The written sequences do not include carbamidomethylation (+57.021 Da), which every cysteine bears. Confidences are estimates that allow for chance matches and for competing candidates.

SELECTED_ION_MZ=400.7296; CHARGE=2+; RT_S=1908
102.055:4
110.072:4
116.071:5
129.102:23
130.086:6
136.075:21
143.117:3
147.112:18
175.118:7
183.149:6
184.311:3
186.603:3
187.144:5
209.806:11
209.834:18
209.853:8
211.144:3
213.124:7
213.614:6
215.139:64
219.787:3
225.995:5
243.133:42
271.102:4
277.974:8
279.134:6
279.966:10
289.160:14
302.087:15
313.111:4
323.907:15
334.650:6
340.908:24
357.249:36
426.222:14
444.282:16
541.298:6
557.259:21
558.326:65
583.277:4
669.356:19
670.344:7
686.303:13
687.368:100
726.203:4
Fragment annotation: {"y1": 147.112, "y3": 357.249, "y4": 444.282, "y5": 558.326, "y6": 687.368, "b2": 243.133, "y1-18": 129.102, "y1-17": 130.086, "y5-17": 541.298, "y6-18": 669.356, "y6-17": 670.344, "a2": 215.139, "internal PI-28": 183.149, "internal PI": 211.144, "E immonium": 102.055}
Leading candidate: IENSPIK
Probability: 65%
Not ruled out: LENSPIK (35%)
Observed mass: 799.445 Da

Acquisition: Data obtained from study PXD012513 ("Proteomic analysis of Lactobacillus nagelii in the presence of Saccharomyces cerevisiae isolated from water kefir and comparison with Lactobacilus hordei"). Recorded for this sample: organism: Liquorilactobacillus hordei; strain: TMW 1.1822; material: whole culture cells; treatment: none (single culture); time: 10 hour; medium: water kefir medium. enzyme=trypsin. Mass spectrometer Q Exactive HF, fragmentation HCD.